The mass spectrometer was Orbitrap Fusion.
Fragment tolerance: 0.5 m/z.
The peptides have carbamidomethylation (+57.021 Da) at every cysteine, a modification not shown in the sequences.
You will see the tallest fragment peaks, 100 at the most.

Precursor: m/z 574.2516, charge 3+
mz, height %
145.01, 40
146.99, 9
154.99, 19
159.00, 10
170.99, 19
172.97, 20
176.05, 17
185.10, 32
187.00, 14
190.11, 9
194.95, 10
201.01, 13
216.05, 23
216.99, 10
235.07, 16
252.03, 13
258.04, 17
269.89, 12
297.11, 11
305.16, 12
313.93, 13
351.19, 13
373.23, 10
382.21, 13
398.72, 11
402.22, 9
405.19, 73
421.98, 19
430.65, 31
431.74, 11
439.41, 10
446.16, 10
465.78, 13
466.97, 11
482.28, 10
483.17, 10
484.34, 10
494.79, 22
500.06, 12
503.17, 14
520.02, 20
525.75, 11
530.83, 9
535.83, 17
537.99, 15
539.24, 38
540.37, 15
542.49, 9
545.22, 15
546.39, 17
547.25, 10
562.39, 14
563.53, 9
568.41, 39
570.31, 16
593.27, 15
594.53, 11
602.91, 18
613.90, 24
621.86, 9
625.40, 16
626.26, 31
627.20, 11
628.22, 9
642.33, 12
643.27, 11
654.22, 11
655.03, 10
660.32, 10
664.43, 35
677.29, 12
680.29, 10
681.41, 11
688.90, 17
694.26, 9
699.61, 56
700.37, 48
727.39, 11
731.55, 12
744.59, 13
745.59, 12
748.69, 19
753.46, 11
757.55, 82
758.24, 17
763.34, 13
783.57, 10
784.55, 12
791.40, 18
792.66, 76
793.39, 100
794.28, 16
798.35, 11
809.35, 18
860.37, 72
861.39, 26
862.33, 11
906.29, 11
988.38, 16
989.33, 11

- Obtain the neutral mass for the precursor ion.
  Take the m/z, subtract 1.00728, multiply what remains by 3, and you get 1719.733 Da.

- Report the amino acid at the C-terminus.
  Arginine, written R.

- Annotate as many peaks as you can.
  185.10	y1
539.24	y4
626.26	y5
763.34	y6
860.37	y7
988.38	y9
494.79	y9(2+)
602.91	y11(2+)
660.32	y12(2+)
688.90	y13(2+)
753.46	y14(2+)
145.01	b2
216.05	b3
297.11	y2-17
545.22	y10(2+) or y16(3+)
568.41	parent-18(3+)
540.37	y4 isotope
627.20	y5 isotope
861.39	y7 isotope
989.33	y9 isotope

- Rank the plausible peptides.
  1) SGAEGDDTGAPHSPQER[+10.0083], 99%

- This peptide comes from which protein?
  HEAT repeat-containing protein 6 (HEATR6, Q6AI08), residues 1112 to 1128.

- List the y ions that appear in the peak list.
  y1, y4, y5, y6, y7, y9, y11, y12, y13 and y14.

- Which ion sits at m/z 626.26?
  The ion at m/z 626.26 is y5, corresponding to the last 5 residues (SPQER), charge 1+.

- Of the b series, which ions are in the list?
  b2 and b3.